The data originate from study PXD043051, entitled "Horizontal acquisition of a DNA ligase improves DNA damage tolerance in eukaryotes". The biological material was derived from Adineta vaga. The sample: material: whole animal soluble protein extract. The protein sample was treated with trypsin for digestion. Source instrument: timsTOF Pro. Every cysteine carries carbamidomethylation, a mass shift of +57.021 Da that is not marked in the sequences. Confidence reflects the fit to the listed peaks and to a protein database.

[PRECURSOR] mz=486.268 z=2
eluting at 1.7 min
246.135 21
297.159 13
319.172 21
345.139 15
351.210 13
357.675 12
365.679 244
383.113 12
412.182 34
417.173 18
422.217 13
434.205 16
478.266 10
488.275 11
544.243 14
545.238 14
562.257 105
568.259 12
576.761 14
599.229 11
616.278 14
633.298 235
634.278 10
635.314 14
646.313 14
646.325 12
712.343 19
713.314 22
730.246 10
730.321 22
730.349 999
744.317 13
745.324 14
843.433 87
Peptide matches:
1. KIPAQDGSR: confident, 99%
Molecular formula: C40H70N14O14; Monoisotopic mass: 970.5196 Da; Share of listed intensity explained: 88%; Bonds covered: 6 of 8; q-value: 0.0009; Neutral mass: 970.521 Da; Residues whose order the peaks leave open: G7-R9
Assignments: 297.16 int. PAQ, 319.17 y(3), 365.68 y(7)++, 412.18 int. PAQD, 417.17 y(4)-NH3, 422.22 y(8)++, 434.21 y(4), 544.24 y(5)-H2O, 545.24 y(5)-NH3, 562.26 y(5), 633.30 y(6), 712.34 y(7)-H2O, 713.31 y(7)-NH3, 730.35 y(7), 843.43 y(8)